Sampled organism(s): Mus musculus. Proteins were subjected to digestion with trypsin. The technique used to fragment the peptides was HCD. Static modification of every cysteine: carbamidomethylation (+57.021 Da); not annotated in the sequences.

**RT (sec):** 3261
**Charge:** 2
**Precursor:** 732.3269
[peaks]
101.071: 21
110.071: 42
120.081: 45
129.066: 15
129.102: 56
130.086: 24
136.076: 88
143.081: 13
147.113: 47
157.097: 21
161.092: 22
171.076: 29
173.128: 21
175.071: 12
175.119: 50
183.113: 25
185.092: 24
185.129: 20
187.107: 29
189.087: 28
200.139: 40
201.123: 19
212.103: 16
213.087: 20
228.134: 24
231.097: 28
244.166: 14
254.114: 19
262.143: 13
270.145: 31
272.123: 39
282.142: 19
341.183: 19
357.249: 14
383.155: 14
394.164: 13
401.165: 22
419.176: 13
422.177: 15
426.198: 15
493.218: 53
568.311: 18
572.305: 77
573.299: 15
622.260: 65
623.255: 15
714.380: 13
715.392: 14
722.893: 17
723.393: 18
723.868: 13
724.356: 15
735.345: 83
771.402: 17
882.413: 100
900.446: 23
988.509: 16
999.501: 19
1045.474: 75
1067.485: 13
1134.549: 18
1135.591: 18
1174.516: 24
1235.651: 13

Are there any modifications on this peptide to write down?
Modifications to report: none.

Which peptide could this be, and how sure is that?
TSTEYFLEACSR - 0.99

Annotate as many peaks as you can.
120.081 -> immonium F; 136.076 -> immonium Y; 161.092 -> a2; 171.076 -> b2-H2O; 175.119 -> y1; 189.087 -> b2; 213.087 -> int. TE-H2O; 231.097 -> int. TE; 272.123 -> b3-H2O; 401.165 -> b4-H2O; 419.176 -> b4; 422.177 -> y3; 493.218 -> y4; 622.260 -> y5; 735.345 -> y6; 882.413 -> y7; 1045.474 -> y8; 1174.516 -> y9

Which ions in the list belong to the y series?
y1, y3, y4, y5, y6, y7, y8 and y9.

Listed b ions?
b2 and b4.